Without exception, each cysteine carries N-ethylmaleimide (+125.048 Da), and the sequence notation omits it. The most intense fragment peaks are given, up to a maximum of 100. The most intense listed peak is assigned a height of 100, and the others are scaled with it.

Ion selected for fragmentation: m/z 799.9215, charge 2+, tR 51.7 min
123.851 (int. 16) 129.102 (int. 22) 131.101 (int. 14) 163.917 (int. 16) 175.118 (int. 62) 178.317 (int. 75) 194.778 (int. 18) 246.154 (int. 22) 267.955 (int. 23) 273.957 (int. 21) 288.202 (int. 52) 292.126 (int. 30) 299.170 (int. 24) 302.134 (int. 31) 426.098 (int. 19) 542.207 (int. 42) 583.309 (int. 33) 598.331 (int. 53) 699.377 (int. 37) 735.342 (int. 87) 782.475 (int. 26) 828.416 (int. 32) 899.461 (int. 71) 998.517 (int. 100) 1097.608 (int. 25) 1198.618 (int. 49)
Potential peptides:
  SDVVTVVAETPAPSAR (very strong)
PTMs: none | Chemical formula: C68H115N19O25 | Monoisotopic mass: 1597.8312 Da | Precursor error: -1.7 ppm | Share of listed intensity explained: 47% | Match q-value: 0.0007 | Measured neutral mass: 1597.828 Da
Matched peaks: 998.517 y10; 899.461 y9; 175.118 y1; 598.331 y6; 699.377 y7; 583.309 b6-H2O; 828.416 y8; 302.134 b3; 1097.608 y11; 246.154 y2

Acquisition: Organisms in this study: Yarrowia lipolytica and Rhodotorula toruloides. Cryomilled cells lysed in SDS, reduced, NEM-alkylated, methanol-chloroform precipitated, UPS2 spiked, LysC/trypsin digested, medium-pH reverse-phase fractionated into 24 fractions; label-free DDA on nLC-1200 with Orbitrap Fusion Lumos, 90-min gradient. Sample details: strain: IFO0880; material: cells; method: label-free data-dependent acquisition, Orbitrap Fusion Lumos. Cleaved with trypsin. Method used for fragmentation: HCD.